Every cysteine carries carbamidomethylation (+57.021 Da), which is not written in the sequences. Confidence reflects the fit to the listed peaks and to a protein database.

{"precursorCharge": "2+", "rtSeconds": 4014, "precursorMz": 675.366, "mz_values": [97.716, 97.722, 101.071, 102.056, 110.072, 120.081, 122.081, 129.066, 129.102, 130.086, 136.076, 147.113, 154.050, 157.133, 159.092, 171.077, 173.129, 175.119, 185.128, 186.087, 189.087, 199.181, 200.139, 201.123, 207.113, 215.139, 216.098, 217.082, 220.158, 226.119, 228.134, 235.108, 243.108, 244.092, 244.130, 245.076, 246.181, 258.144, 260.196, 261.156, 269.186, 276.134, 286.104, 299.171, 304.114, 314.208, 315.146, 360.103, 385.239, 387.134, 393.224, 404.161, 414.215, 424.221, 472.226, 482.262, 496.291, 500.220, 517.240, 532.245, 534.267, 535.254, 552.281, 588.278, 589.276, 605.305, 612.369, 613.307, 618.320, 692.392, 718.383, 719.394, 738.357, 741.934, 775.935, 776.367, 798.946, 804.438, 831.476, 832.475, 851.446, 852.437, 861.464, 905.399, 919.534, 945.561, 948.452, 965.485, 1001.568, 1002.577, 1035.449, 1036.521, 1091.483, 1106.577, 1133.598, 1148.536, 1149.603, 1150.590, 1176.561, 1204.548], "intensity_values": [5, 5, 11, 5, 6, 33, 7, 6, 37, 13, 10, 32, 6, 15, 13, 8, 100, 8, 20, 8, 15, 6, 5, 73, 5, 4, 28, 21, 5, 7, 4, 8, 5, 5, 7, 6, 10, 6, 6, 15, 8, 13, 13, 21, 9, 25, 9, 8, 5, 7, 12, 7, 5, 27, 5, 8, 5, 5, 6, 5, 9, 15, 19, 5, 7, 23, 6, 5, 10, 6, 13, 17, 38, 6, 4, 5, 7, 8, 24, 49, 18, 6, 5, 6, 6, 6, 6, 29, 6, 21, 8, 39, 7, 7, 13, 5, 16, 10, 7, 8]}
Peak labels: 147.113 y1 +K, 261.156 y2 +N, 424.221 y3 +Y, 552.281 y4 +Q, 738.357 y5 +W, 851.446 y6 +L, 965.485 y7 +N, 1036.521 y8 +A, 1149.603 y9 +L, 201.123 b2 +SL, 314.208 b3 +L, 612.369 b6 +ANL, 129.102 y1-H2O, 130.086 y1-NH3, 244.130 y2-NH3, 534.267 y4-H2O, 535.254 y4-NH3, 948.452 y7-NH3, 482.262 b5-NH3, 173.129 a2, 299.171 internal LAN, 414.215 internal NLW, 101.071 imm. Q, 136.076 imm. Y, 159.092 imm. W
Likeliest peptide: SLLANLWQYNK, probability 0.99
Explained intensity: 46%; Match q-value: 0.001; Species: Homo sapiens; Precursor neutral mass: 1348.717 Da; Specificity: one end was not made by the enzyme; Residues whose order the peaks leave open: S1-L2

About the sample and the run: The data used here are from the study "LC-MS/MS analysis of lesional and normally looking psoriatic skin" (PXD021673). Organism: Homo sapiens. Experimental condition: material: healthy skin; clinical group: healthy volunteer. Cleavage enzyme: trypsin. Fragmentation by HCD; spectra measured on Q Exactive.